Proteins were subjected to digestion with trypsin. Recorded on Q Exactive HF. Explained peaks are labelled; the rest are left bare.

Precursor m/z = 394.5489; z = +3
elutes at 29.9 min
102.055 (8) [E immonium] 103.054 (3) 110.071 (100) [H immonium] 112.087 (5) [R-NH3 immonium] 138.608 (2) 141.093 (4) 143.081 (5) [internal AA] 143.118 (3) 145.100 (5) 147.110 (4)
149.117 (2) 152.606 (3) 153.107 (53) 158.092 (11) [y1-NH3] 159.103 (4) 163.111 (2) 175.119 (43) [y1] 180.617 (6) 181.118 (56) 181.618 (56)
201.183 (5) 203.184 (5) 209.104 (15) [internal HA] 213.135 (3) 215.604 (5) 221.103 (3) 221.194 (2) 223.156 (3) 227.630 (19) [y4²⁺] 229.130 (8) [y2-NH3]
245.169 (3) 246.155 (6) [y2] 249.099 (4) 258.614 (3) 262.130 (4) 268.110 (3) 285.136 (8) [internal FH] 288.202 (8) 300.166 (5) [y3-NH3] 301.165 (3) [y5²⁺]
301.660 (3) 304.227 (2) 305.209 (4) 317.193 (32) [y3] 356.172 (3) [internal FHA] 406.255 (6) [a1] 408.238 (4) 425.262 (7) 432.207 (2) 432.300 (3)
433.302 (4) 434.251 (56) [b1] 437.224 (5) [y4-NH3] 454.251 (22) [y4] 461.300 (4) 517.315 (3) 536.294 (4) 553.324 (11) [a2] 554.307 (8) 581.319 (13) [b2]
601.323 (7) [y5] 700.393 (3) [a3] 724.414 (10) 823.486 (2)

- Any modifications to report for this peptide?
  Yes, this peptide has an iTRAQ 8-plex tag on the N-terminus.

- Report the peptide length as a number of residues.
  7 residues.

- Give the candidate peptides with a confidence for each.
  [iTRAQ8plex]-EFFHAAR, 0.99